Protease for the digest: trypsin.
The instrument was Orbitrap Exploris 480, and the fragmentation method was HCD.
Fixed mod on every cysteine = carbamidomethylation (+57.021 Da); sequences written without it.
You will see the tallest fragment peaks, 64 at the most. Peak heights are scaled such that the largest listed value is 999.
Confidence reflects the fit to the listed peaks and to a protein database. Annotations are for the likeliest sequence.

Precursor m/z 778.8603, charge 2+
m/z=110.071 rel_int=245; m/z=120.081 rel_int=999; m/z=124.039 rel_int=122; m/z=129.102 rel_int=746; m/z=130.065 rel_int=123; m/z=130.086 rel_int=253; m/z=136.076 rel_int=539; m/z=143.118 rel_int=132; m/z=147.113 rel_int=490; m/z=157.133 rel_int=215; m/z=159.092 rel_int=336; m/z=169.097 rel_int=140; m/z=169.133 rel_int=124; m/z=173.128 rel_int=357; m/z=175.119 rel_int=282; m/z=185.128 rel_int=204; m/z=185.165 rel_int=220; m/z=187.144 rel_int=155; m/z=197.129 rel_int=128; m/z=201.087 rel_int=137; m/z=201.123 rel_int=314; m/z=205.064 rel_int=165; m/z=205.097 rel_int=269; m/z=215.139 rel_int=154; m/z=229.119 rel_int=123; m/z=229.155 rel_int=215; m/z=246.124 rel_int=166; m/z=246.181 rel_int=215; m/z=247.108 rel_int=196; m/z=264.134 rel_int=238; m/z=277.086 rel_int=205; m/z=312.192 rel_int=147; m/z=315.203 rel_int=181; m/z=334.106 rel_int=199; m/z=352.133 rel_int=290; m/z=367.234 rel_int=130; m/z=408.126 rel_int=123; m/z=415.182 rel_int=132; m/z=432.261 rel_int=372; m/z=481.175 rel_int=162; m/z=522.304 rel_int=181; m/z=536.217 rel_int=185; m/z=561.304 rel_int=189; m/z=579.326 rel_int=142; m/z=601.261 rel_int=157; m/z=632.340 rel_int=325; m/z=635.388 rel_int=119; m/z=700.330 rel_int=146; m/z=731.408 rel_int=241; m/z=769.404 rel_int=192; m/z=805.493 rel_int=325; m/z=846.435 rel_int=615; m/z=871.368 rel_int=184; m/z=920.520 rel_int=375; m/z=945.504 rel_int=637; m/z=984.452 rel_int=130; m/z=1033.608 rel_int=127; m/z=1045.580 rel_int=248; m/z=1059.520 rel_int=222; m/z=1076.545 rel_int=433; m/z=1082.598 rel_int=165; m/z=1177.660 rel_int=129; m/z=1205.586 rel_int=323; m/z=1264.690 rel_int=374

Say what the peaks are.
120.081  imm F
129.102  y1-18
130.086  y1-17
147.113  y1
159.092  imm W
201.087  internal AE
205.064  internal GM[+15.9949]
205.097  b2
229.155  y2-17
246.181  y2
277.086  internal M[+15.9949]E
334.106  internal GM[+15.9949]E
352.133  b3
408.126  internal M[+15.9949]EM
415.182  internal DVAE
432.261  y3
481.175  b4
561.304  y4
632.340  y5
731.408  y6
846.435  y7
945.504  y8
1059.520  y9-17
1076.545  y9
1205.586  y10

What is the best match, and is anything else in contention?
  FGM[+15.9949]EMVDVAEWVK, secure, 99%
Probable co-eluting peptide: QYSGSIDGLIALYR [z=2] - y1 175.119, y4 522.304, y5 635.388, y7 805.493, y8 920.520, y9 1033.608, y11 1177.660, y12 1264.690